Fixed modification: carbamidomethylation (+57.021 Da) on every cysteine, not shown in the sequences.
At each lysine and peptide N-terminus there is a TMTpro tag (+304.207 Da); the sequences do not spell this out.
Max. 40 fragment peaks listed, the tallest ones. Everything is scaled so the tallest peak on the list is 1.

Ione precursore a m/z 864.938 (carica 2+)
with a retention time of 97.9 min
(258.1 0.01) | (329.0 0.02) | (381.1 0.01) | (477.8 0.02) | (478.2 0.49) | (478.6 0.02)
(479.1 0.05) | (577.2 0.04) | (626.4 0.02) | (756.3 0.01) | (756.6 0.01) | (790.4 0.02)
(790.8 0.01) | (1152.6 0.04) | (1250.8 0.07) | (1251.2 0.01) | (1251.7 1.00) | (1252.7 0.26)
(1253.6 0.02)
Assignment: VFVGATDSAVPCAM
Match probability: 60%
Also possible: none of these 40%
Precursor neutral mass: 1727.861 Da
Explained peaks: y3 381.1; y4 478.2; y5 577.2; b9 1152.6; b10 1251.7; b10 isotope 1252.7

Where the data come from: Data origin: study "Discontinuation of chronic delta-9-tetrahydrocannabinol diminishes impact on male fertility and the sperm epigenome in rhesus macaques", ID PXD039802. This one is from Macaca mulatta. The protease used was trypsin. The mass spectrometer used for acquisition was Orbitrap Fusion. Expect fragment mass errors of up to 0.5 m/z.